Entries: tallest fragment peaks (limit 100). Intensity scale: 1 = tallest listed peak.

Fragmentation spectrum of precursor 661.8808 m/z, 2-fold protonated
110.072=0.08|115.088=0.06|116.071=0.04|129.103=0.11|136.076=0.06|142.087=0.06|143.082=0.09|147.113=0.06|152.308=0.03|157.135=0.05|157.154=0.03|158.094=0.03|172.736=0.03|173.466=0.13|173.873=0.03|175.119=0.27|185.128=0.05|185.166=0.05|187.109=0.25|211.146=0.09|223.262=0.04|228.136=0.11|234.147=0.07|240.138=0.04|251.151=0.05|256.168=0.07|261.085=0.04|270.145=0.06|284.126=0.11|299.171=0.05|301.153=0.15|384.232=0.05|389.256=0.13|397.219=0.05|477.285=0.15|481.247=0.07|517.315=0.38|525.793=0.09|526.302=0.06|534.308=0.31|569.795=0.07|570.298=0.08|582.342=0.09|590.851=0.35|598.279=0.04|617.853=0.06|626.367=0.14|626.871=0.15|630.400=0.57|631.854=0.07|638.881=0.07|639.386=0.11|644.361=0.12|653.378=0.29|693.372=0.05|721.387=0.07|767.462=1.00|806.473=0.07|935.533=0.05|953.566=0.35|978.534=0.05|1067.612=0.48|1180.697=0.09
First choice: AAINK[Carboxymethyl]HIQTLR, probability 0.75
Precursor neutral mass: 1321.747 Da
Explained peaks: 175.119 = y_1, 389.256 = y_3, 517.315 = y_4, 630.400 = y_5, 767.462 = y_6, 384.232 = y_6^2, 953.566 = y_7, 477.285 = y_7^2, 1067.612 = y_8, 534.308 = y_8^2, 1180.697 = y_9, 590.851 = y_9^2, 626.367 = y_10^2, 143.082 = b_2, 256.168 = b_3, 693.372 = b_6, 806.473 = b_7, 158.094 = y_1-17, 525.793 = y_8-17^2, 582.342 = y_9-17^2, 617.853 = y_10-17^2, 270.145 = b_5-17^2, 115.088 = a_2, 653.378 = parent-17^2, 228.136 = internal IN, 251.151 = internal HI, 301.153 = internal NK[Carboxymethyl], 110.072 = imm. H, 626.871 = y_10^2 iso1

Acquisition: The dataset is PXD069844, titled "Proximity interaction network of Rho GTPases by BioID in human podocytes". Source species: Homo sapiens. Conditions of this sample: material: immortalized podocytes, streptavidin pulldown; treatment: BioID bait Rac1; genotype: wild type. Proteins were subjected to digestion with trypsin. The mass spectrometer used for acquisition was Orbitrap Fusion.